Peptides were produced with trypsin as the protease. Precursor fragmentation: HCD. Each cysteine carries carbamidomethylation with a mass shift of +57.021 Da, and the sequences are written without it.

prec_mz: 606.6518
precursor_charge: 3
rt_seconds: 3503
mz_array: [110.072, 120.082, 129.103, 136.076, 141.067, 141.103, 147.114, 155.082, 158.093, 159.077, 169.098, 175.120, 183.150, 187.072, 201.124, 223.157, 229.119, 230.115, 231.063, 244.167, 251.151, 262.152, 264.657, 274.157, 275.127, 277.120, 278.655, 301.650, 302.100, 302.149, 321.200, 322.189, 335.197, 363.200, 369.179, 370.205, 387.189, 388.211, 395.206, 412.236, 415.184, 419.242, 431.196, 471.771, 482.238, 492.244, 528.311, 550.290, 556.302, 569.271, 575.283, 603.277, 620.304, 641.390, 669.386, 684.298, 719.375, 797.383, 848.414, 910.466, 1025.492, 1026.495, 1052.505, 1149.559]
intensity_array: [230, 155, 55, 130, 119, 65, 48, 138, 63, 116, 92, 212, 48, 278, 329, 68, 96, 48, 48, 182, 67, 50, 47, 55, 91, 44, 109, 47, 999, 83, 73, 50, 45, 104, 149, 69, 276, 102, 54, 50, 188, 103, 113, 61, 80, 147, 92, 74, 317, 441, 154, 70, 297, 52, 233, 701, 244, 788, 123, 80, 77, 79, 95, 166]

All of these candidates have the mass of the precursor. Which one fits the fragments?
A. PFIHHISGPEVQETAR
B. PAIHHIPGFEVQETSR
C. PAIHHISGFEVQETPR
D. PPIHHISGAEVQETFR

Answer: B

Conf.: 99%
Assigned peaks: y1 = 175.120 | y2 = 262.152 | y3 = 363.200 | y4 = 492.244 | y5 = 620.304 | y6 = 719.375 | y7 = 848.414 | y9 = 1052.505 | y10 = 1149.559 | y10^2+ = 575.283 | b2 = 169.098 | b4 = 419.242 | b5 = 556.302 | b5^2+ = 278.655 | b6 = 669.386 | b6^2+ = 335.197 | b8^2+ = 412.236 | b10^2+ = 550.290 | y1-17 = 158.093 | y5-17 = 603.277 | y5-18^2+ = 301.650 | a2 = 141.103 | a6 = 641.390 | internal PGF = 302.149 | internal AIH = 322.189 | internal IHH = 388.211 | internal PGFE = 431.196 | Imm-H = 110.072 | Imm-F = 120.082